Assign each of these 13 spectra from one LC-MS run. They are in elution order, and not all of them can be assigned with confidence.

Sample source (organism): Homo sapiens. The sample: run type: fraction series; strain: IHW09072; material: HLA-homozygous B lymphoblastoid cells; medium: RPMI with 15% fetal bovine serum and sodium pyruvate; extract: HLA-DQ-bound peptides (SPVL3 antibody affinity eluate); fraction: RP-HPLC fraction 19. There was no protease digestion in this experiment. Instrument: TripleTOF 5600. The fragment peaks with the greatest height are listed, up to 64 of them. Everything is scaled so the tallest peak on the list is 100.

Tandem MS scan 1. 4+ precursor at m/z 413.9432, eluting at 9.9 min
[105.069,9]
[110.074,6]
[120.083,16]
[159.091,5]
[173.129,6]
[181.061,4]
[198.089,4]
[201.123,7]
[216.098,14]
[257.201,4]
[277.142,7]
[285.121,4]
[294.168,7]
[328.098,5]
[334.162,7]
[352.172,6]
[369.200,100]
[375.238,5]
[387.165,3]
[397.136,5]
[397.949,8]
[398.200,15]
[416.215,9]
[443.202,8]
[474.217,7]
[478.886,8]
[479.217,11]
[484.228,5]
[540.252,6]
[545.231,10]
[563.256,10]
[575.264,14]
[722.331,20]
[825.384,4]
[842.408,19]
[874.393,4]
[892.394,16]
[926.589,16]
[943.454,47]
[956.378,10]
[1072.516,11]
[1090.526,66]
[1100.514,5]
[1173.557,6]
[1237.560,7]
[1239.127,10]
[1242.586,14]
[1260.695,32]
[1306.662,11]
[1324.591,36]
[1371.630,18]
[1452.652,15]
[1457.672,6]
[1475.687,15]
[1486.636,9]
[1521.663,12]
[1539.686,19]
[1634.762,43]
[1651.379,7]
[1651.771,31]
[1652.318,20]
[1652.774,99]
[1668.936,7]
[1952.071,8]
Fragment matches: 479.217 is y(4), 1090.526 is y(9), 1452.652 is y(13), 1539.686 is y(14) +S, 201.123 is b(2) +LS, 563.256 is b(6), 1521.663 is b(14), 1072.516 is y(9)-H2O, 173.129 is a(2), 1652.774 is precursor, 120.083 is F immonium
Peptide matches:
- LSTACSSIYFTMESL | 0.90
Mods: none | Chemical formula: C72H113N15O25S2 | Precursor mass error: -2.2 ppm | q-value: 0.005 | Measured neutral mass: 1651.744 Da

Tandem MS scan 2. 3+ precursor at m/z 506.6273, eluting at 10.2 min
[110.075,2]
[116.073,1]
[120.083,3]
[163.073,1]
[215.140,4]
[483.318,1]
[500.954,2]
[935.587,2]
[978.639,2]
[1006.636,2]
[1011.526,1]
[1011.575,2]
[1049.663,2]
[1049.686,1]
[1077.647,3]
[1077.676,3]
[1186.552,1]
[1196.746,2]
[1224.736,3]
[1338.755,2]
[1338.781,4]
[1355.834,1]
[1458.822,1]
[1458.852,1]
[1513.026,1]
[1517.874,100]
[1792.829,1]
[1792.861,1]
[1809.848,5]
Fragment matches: 163.073 is y(2) +SG, 483.318 is b(4), 1355.834 is b(12), 935.587 is b(8)-NH3, 1006.636 is b(9)-NH3, 1077.676 is b(10)-NH3, 1224.736 is b(11)-NH3, 1338.781 is b(12)-NH3, 500.954 is precursor-NH3 3+, 1517.874 is precursor, 120.083 is F immonium
Peptide matches:
- RIGRLVTRAAFNSG | 0.60
Measured neutral mass: 1516.860 Da

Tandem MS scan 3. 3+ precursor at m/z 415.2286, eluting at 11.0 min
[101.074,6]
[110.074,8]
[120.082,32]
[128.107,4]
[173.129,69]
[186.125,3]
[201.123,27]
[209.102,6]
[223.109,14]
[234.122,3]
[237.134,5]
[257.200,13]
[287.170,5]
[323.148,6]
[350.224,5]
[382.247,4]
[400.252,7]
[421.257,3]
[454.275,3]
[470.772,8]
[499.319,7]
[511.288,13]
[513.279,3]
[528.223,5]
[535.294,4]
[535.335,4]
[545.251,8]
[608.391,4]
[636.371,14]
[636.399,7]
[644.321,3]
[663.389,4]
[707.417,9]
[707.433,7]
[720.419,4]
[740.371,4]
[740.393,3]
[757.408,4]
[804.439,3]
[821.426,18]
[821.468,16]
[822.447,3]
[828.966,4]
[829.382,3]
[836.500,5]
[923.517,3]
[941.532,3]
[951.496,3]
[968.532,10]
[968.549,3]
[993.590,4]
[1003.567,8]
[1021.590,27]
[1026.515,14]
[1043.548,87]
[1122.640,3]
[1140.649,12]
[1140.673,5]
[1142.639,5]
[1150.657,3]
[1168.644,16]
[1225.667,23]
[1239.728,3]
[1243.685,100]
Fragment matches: 223.109 is y(2) +FG, 545.251 is y(5) +HAN, 644.321 is y(6) +V, 757.408 is y(7) +L, 1043.548 is y(10) +TGK, 1142.639 is y(11) +V, 201.123 is b(2) +TV, 350.224 is b(7) 2+, 836.500 is b(8) +H, 454.275 is b(9) 2+ +A, 1021.590 is b(10) +N, 511.288 is b(10) 2+, 1168.644 is b(11) +F, 528.223 is y(5)-NH3, 740.371 is y(7)-NH3, 1026.515 is y(10)-NH3, 513.279 is y(10)-H2O 2+, 1003.567 is b(10)-H2O, 1150.657 is b(11)-H2O, 173.129 is a(2), 993.590 is a(10), 1140.649 is a(11), 1243.685 is precursor, 186.125 is internal GK, 209.102 is internal HA, 237.134 is internal VH, 287.170 is internal TGK, 323.148 is internal HAN, 400.252 is internal TGKL, 421.257 is internal LVHA, 110.074 is H immonium, 120.082 is F immonium
Peptide matches:
- TVTGKLVHANFG | 0.99
Mods: none | Chemical formula: C56H90N16O16 | Precursor mass error: -6.5 ppm | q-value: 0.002 | Measured neutral mass: 1242.664 Da

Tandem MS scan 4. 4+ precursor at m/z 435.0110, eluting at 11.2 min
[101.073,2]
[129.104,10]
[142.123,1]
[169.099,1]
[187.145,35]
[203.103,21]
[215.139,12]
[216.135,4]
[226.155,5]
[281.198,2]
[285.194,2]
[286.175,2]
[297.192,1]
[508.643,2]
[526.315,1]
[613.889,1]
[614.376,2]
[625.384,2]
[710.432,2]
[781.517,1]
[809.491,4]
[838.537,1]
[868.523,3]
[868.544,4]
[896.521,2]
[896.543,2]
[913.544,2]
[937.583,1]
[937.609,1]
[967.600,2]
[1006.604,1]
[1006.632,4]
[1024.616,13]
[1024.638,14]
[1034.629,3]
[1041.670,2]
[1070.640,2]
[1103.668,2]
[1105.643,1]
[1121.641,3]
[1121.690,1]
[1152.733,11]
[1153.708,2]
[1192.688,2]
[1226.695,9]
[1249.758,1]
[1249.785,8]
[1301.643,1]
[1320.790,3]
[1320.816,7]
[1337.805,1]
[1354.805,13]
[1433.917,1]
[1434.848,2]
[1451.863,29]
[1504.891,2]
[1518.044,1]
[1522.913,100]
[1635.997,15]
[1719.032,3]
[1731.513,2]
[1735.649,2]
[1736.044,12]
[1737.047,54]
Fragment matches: 203.103 is y(2) +PS, 1070.640 is y(10), 1226.695 is y(12) +GV, 1354.805 is y(13) +K, 1451.863 is y(14) +P, 1522.913 is y(15) +A, 1635.997 is y(16) +L, 215.139 is b(2) +TL, 286.175 is b(3) +A, 1337.805 is y(13)-NH3, 1434.848 is y(14)-NH3, 1504.891 is y(15)-H2O, 809.491 is y(16)-H2O 2+, 187.145 is a(2), 1737.047 is precursor, 169.099 is internal AP, 216.135 is internal SK, 226.155 is internal PK, 285.194 is internal KGV, 297.192 is internal APK
Peptide matches:
- TLAPKGVNVRIAVSKPS | 0.80
Measured neutral mass: 1736.015 Da

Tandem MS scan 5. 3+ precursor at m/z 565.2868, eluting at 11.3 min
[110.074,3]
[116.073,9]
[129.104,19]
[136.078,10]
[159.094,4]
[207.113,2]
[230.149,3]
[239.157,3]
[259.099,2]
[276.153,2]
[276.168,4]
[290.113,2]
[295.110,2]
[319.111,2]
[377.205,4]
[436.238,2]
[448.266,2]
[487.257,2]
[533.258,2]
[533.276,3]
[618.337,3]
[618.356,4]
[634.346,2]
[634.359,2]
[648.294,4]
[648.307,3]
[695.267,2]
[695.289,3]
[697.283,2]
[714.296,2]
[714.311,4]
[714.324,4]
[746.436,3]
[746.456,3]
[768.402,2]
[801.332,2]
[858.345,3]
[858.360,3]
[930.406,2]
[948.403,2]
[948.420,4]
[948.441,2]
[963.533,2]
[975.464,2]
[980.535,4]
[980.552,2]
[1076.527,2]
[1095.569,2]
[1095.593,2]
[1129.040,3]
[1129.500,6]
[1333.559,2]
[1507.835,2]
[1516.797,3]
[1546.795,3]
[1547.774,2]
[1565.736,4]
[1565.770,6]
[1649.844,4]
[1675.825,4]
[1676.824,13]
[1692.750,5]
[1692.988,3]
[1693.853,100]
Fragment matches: 276.153 is y(2) +KE, 377.205 is y(3) +T, 618.337 is y(5) +LQ, 746.436 is y(6) +K, 980.535 is y(8) +SF, 1095.569 is y(9) +D, 1565.736 is y(13), 714.311 is b(6), 801.332 is b(7) +S, 948.403 is b(8) +F, 1076.527 is b(9) +K, 1546.795 is b(13), 487.257 is y(4)-H2O, 963.533 is y(8)-NH3, 1547.774 is y(13)-H2O, 697.283 is b(6)-NH3, 930.406 is b(8)-H2O, 1693.853 is precursor, 136.078 is Y immonium
Peptide matches:
- KGSYYDSFKLQTKE | 0.99
Mods: none | Chemical formula: C77H116N18O25 | Precursor mass error: +1.6 ppm | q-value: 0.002 | Measured neutral mass: 1692.839 Da

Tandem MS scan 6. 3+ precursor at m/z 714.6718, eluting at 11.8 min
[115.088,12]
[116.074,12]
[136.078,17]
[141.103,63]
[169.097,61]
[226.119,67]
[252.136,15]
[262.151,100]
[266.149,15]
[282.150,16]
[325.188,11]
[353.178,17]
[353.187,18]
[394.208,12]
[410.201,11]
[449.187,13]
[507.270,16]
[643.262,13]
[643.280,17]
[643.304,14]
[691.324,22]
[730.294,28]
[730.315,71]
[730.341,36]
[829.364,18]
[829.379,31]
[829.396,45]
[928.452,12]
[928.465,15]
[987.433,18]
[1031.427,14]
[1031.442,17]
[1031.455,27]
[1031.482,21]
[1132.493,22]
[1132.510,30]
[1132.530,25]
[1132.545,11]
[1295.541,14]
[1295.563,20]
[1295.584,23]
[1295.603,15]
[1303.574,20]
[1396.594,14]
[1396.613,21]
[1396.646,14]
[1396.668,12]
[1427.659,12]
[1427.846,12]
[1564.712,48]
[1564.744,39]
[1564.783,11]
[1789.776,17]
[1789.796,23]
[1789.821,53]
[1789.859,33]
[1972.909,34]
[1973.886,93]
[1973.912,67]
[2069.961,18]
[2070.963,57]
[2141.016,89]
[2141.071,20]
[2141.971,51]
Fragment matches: 262.151 is y(2) +SR, 643.280 is y(5) +HED, 730.315 is y(6) +S, 829.379 is y(7) +V, 928.452 is y(8) +V, 1031.455 is y(9) +C, 1132.510 is y(10) +T, 1295.563 is y(11) +Y, 1396.613 is y(12) +T, 1564.712 is y(14) +PA, 1789.821 is y(16) +PQ, 1973.912 is y(18) +PS, 987.433 is y(18) 2+, 2070.963 is y(19) +P, 169.097 is b(2) +AP, 266.149 is b(3) +P, 353.178 is b(4) +S, 1295.603 is b(13)-H2O, 141.103 is a(2), 325.188 is a(4), 2141.971 is precursor, 226.119 is internal PQ, 282.150 is internal PPS, 394.208 is internal PQPA, 410.201 is internal PSPQ, 136.078 is Y immonium
Peptide matches:
- APPSPQPATYTCVVSHEDSR | 0.99
Mods: none | Chemical formula: C91H140N26O32S | Precursor mass error: +4.1 ppm | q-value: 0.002 | Measured neutral mass: 2140.994 Da

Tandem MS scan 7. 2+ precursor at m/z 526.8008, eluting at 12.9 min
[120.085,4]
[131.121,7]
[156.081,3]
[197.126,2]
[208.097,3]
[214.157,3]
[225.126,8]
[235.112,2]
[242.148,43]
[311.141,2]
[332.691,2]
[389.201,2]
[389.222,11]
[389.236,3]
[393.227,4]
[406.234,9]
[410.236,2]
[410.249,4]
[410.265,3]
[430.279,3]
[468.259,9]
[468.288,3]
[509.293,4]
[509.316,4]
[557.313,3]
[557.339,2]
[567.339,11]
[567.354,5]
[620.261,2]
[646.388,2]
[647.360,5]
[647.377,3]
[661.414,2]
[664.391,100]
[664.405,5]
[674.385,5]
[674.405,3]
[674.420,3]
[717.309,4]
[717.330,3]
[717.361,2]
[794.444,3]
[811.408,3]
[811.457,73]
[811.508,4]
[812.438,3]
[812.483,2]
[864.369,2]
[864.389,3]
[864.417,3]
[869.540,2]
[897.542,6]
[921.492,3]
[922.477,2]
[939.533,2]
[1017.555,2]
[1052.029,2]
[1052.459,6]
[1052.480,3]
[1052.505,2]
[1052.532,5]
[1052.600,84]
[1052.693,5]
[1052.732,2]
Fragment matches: 156.081 is y(1) +H, 468.259 is y(4) +GRV, 567.339 is y(5) +V, 664.391 is y(6) +P, 332.691 is y(6) 2+, 811.457 is y(7) +F, 406.234 is y(7) 2+, 939.533 is y(8) +Q, 242.148 is b(2) +LQ, 389.222 is b(3) +F, 897.542 is b(8), 647.360 is y(6)-NH3, 794.444 is y(7)-NH3, 922.477 is y(8)-NH3, 225.126 is b(2)-NH3, 214.157 is a(2), 869.540 is a(8), 1052.600 is precursor, 197.126 is internal PV, 410.249 is internal PVGR, 509.316 is internal PVGRV
Peptide matches:
- LQFPVGRVH | 0.95
Mods: none | Chemical formula: C49H77N15O11 | Precursor mass error: -5.4 ppm | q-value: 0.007 | Measured neutral mass: 1051.587 Da

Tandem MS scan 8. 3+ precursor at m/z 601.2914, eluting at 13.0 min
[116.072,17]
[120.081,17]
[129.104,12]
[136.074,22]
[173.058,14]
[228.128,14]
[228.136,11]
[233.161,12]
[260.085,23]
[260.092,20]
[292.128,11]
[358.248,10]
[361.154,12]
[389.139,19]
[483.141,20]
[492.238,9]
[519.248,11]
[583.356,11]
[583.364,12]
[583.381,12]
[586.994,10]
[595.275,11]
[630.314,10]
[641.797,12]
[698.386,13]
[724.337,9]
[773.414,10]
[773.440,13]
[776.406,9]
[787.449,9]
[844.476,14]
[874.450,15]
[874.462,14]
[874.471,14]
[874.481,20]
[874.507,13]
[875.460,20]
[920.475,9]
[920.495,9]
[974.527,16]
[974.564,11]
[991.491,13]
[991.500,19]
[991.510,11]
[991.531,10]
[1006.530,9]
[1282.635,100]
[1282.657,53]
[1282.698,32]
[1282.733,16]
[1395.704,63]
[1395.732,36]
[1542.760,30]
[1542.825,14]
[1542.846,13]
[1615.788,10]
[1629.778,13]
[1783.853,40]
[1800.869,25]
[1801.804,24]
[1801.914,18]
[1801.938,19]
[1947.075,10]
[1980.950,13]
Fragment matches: 776.406 is y(7), 920.475 is y(9) +GS, 991.510 is y(10) +A, 1282.635 is y(13) +GAY, 641.797 is y(13) 2+, 1395.704 is y(14) +I, 698.386 is y(14) 2+, 1542.760 is y(15) +F, 1629.778 is y(16) +S, 173.058 is b(2) +DG, 260.085 is b(3) +S, 630.314 is y(6)-H2O, 389.139 is b(4)-H2O, 595.275 is precursor-H2O 3+, 292.128 is internal GSF, 120.081 is F immonium, 136.074 is Y immonium
Peptide matches:
- DGSFIGAYAGSKEKGSVE | 0.90
Mods: none | Chemical formula: C78H120N20O29 | Precursor mass error: -0.4 ppm | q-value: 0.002 | Measured neutral mass: 1800.852 Da

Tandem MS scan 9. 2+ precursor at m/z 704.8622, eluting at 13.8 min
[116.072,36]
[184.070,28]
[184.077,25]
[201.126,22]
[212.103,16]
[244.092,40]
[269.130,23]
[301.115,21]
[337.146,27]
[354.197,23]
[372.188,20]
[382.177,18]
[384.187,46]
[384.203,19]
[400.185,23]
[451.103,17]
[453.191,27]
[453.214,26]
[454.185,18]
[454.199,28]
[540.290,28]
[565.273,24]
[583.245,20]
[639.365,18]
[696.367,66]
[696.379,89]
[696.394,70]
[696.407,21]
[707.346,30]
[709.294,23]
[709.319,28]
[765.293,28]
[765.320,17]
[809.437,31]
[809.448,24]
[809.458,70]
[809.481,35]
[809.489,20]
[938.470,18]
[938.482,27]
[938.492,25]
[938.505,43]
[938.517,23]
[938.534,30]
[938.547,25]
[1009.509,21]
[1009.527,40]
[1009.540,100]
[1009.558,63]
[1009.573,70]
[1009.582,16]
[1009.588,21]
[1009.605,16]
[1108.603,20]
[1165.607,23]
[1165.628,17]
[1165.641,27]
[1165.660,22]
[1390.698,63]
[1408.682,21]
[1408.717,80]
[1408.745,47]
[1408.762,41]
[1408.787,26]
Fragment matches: 116.072 is y(1) +P, 384.187 is y(5), 540.290 is y(6) +R, 639.365 is y(7) +V, 696.379 is y(8) +G, 809.458 is y(9) +L, 938.505 is y(10) +E, 1009.540 is y(11) +A, 1108.603 is y(12) +V, 1165.628 is y(13) +G, 244.092 is b(2) +QD, 301.115 is b(3) +G, 400.185 is b(4) +V, 212.103 is y(3)-H2O, 382.177 is b(4)-H2O, 453.214 is b(5)-H2O, 454.199 is b(5)-NH3, 583.245 is b(6)-NH3, 372.188 is a(4), 1408.717 is precursor
Peptide matches:
- QDGVAELGVRPGGGP | 0.99
Mods: none | Chemical formula: C59H97N19O21 | Precursor mass error: -0.6 ppm | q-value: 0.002 | Measured neutral mass: 1407.710 Da

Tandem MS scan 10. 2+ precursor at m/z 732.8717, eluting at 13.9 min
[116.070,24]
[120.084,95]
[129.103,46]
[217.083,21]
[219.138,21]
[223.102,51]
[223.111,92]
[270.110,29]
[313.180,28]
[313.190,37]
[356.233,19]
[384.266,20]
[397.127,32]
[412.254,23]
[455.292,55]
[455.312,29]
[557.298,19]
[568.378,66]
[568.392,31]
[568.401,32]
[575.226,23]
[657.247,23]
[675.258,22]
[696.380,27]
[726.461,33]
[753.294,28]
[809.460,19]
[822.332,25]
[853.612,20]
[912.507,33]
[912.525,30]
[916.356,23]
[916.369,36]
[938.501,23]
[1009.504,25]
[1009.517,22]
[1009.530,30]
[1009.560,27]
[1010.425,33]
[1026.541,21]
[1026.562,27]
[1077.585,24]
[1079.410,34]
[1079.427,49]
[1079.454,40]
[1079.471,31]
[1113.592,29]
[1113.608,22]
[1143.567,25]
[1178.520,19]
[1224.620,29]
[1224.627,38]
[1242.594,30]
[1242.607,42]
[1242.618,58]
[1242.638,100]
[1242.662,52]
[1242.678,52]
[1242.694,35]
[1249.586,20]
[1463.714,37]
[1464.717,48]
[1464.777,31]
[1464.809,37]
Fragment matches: 223.111 is y(2) +FG, 1010.425 is y(10), 356.233 is b(4), 455.292 is b(5) +V, 568.378 is b(6) +I, 726.461 is b(8) +GT, 912.507 is b(10) +GE, 1026.562 is b(11) +N, 1113.592 is b(12) +S, 557.298 is b(12) 2+, 1242.638 is b(13) +E, 822.332 is y(8)-H2O, 1009.530 is b(11)-NH3, 1224.620 is b(13)-H2O, 1464.717 is precursor, 384.266 is internal KGVV
Peptide matches:
- AKGVVIGTGENSEFG | 0.99
Mods: none | Chemical formula: C63H101N17O23 | Precursor mass error: +2.2 ppm | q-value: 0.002 | Measured neutral mass: 1463.729 Da

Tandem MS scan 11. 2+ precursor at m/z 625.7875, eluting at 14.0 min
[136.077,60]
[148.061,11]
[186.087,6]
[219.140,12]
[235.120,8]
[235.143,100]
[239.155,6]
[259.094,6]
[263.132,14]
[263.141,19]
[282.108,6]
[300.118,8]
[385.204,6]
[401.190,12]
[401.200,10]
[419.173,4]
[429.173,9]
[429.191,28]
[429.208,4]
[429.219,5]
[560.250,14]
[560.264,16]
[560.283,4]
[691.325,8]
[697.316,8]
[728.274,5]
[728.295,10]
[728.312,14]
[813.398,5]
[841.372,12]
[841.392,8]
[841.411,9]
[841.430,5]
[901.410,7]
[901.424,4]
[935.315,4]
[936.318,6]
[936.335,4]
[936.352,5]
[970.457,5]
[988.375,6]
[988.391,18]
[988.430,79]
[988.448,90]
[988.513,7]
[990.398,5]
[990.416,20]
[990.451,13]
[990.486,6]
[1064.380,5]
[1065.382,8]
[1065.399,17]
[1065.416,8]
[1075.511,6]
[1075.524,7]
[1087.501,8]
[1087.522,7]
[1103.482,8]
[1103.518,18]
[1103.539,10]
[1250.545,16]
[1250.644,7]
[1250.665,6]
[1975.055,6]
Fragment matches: 148.061 is y(1) +E, 560.250 is y(5), 697.316 is y(6) +H, 901.410 is y(8) +GF, 988.430 is y(9) +S, 1087.501 is y(10) +V, 263.141 is b(2) +YV, 691.325 is b(6), 990.416 is b(9) +PSD, 1103.518 is b(10) +I, 970.457 is y(9)-H2O, 429.208 is b(8)-H2O 2+, 235.143 is a(2), 1075.524 is a(10), 235.120 is internal HP, 282.108 is internal PSD-H2O, 300.118 is internal PSD, 429.191 is internal SGFH, 136.077 is Y immonium
Peptide matches:
- YVSGFHPSDIE | 0.98
Mods: none | Chemical formula: C57H79N13O19 | Precursor mass error: -0.9 ppm | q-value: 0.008 | Measured neutral mass: 1249.560 Da

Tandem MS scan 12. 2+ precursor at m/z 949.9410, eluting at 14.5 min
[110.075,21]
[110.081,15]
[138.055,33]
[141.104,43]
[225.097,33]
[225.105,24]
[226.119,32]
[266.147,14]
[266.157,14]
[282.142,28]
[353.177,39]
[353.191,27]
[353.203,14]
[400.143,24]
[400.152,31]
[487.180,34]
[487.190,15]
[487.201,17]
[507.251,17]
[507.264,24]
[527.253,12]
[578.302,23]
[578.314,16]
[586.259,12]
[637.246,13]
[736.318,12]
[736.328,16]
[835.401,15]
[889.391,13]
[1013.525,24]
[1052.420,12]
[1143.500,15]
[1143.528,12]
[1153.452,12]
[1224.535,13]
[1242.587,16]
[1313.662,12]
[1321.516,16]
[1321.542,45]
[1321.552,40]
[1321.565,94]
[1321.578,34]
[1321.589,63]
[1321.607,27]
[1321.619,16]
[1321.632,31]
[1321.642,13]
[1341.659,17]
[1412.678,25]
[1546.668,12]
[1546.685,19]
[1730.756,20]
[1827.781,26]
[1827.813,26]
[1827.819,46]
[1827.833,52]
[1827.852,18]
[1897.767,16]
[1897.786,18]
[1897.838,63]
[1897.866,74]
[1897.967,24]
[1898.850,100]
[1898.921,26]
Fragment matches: 400.143 is y(3) +HED, 487.180 is y(4) +S, 586.259 is y(5) +V, 889.391 is y(8) +TCV, 1052.420 is y(9) +Y, 1153.452 is y(10) +T, 1224.535 is y(11) +A, 1321.578 is y(12) +P, 1546.685 is y(14) +PQ, 1730.756 is y(16) +PS, 1827.819 is y(17) +P, 266.147 is b(3) +APP, 353.177 is b(4) +S, 578.302 is b(6) +PQ, 1313.662 is b(13), 1412.678 is b(14) +V, 141.104 is a(2), 1898.850 is precursor, 282.142 is internal PPS, 507.251 is internal PPSPQ
Peptide matches:
- APPSPQPATYTCVVSHED | 0.99
Mods: none | Chemical formula: C82H123N21O29S | Precursor mass error: +8.3 ppm | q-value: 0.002 | Measured neutral mass: 1897.867 Da

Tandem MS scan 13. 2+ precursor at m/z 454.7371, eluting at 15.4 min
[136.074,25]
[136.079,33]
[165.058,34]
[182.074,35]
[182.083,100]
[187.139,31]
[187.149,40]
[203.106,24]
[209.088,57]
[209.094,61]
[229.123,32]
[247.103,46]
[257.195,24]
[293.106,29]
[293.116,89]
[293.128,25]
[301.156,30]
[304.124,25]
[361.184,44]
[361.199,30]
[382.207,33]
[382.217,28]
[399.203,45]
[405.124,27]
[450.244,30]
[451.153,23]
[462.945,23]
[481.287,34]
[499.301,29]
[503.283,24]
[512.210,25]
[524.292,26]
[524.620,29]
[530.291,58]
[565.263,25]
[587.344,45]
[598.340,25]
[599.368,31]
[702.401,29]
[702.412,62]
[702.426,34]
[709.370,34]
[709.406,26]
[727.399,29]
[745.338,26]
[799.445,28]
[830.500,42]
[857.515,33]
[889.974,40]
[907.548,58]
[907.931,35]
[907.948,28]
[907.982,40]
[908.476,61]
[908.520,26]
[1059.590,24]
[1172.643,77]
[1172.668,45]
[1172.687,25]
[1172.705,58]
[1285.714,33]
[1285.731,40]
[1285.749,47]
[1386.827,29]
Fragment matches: 182.083 is y(1) +Y, 709.370 is y(6), 301.156 is b(3) +AQT, 499.301 is b(5) +VV, 598.340 is b(6) +V, 727.399 is b(7) +E, 293.116 is y(2)-H2O, 382.207 is b(4)-H2O, 481.287 is b(5)-H2O, 709.406 is b(7)-H2O, 908.476 is precursor, 136.074 is Y immonium
Peptide matches:
- AQTVVVEY | 0.90
Mods: none | Chemical formula: C41H65N9O14 | Precursor mass error: -6.0 ppm | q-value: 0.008 | Measured neutral mass: 907.460 Da